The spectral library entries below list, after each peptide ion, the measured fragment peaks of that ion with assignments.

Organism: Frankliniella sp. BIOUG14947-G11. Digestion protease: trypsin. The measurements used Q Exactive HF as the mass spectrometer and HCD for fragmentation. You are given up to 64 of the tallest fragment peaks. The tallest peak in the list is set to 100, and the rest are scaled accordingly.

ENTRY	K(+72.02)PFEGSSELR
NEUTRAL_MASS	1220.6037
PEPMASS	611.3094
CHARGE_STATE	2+
112.70:4
120.08:8 <imm(F)>
129.07:3
129.10:6
136.08:4
137.11:3
147.11:6
156.10:69
167.06:6
173.13:16 <a1>
175.12:8 <y1>
212.88:5
217.13:8
221.08:8
222.08:5
239.09:30
240.09:12
245.13:7
253.15:4
254.12:3
258.11:4
270.18:13 <a2>
274.12:4
285.01:6
288.20:15 <y2>
288.35:3
298.18:17 <b2>
299.06:17
300.06:18
300.99:3
301.01:8
308.87:3
313.31:4
326.59:4
355.07:78
356.07:100
373.08:14
374.08:20
415.04:7
416.03:12
417.15:3
419.99:8
445.24:15 <b3>
462.72:5 <y8^2+>
475.40:3
490.05:5
504.28:4 <y4>
511.25:50 <y9^2+>
574.28:8 <b4>
581.85:40
591.31:5 <y5>
602.30:5 <parent-H2O^2+>
648.33:40 <y6>
759.36:4 <y7-H2O>
777.37:34 <y7>
819.50:3
849.44:4
850.44:6
916.40:4 <b8-H2O>
916.56:5
924.44:58 <y8>
963.53:3
1021.49:56 <y9>
1227.17:4
END
Est. probability: 90%

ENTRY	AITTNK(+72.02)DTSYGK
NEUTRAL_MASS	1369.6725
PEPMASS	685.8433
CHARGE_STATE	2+
128.21:4
138.14:4
147.11:4 <y1>
156.10:9
157.10:4
157.13:69 <a2>
158.96:10
167.06:16
175.11:6
185.09:10
185.13:36 <b2>
192.94:8
203.10:7
204.13:21 <y2>
221.08:10
223.06:7
225.04:27
226.04:5
239.09:40
277.92:5
283.04:4
286.18:11 <b3>
295.10:6
299.06:17
300.99:7
301.01:10
303.02:5
314.23:4
337.29:5
341.02:7
355.07:45
356.07:51
357.07:9
359.03:100
361.03:14
367.20:8 <y3>
369.21:5 <b4-H2O>
373.08:9
374.08:9
419.00:8
429.09:51
430.09:85
430.19:4 <internal NK(+72.02)D>
431.09:18
448.10:9
454.23:5 <y4>
490.06:5
492.74:9 <y8^2+>
543.26:7 <y9^2+>
555.28:13 <y5>
562.76:5
574.22:4
575.77:13
584.78:7 <y10-H2O^2+>
593.78:15 <y10^2+>
667.83:5
670.30:20 <y6>
676.83:10 <parent-H2O^2+>
870.42:21 <y7>
967.44:4 <y8-NH3>
984.46:32 <y8>
1068.47:7 <y9-NH3>
1085.51:25 <y9>
1186.55:61 <y10>
END
Est. probability: 90%

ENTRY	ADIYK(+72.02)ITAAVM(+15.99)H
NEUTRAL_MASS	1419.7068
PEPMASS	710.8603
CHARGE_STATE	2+
110.07:23 <imm(H)>
120.08:30
128.00:13
129.10:28
130.09:14
136.08:41 <imm(Y)>
147.11:20
156.08:41 <y1>
156.10:72
157.13:20
160.00:14
173.13:19
175.12:14
201.12:14
206.74:12
213.11:17
216.53:12
239.11:19 <y2-CH4SO>
242.15:21 <internal AAV>
249.16:15
272.16:18 <a3>
283.73:13
300.16:46 <b3>
301.00:31
301.01:16
303.11:43 <y2>
364.19:25 <internal YK(+72.02)>
369.21:17
402.18:22 <y3>
473.22:25 <y4>
477.27:23 <internal IYK(+72.02)>
512.13:15
544.25:30 <y5>
581.30:30 <y6-CH4SO>
645.30:100 <y6>
663.33:27 <b5>
694.39:19 <y7-CH4SO>
714.66:16
758.39:70 <y7>
958.50:46 <y8>
1070.57:15
1365.06:18
END
Est. probability: 90%

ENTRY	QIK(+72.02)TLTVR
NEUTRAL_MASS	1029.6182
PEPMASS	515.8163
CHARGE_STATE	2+
111.19:4
129.07:4
134.69:3
140.14:3
141.10:4
144.94:3
153.81:3
156.10:34
169.68:3
173.13:10
175.12:11 <y1>
175.70:3
183.40:4
196.14:11
197.13:14
214.15:18 <a2>
224.14:3 <b2-H2O>
225.12:4 <b2-NH3>
227.01:3
257.16:3 <y2-NH3>
286.21:4
294.54:3
301.00:25
375.23:20 <y3>
395.25:8 <y6^2+>
412.62:4
425.24:12 <b3-NH3>
442.27:5 <b3>
488.32:15 <y4>
498.30:5
506.81:100 <parent-H2O^2+>
508.27:4
513.44:4
589.37:55 <y5>
634.31:4
690.10:4
731.36:5
789.48:50 <y6>
798.04:3
875.32:5
902.57:5 <y7>
END
Est. probability: 90%

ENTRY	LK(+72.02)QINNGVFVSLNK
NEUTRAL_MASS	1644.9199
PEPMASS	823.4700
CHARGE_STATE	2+
120.08:17 <imm(F)>
129.10:29 <y1-H2O>
136.08:21
146.64:10
147.11:16 <y1>
156.10:100
171.11:9
171.38:8
172.10:10
175.12:9
182.33:9
185.13:9
186.09:11
214.15:10
236.54:10
249.12:12
261.16:31 <y2>
297.18:10 <b2-NH3>
301.00:57
314.21:93 <b2>
329.18:11 <internal K(+72.02)Q>
374.24:17 <y3>
442.26:64 <b3>
461.27:65 <y4>
560.34:15 <y5>
653.98:10
707.41:37 <y6>
766.92:13 <y13^2+>
863.50:16 <y8>
943.51:19
953.02:9
977.54:18 <y9>
1077.99:13
1091.58:62 <y10>
1204.66:39 <y11>
1240.71:11
1315.70:28 <y12-NH3>
1332.72:54 <y12>
1334.71:10
1352.38:10
1399.94:11
END
Est. probability: 90%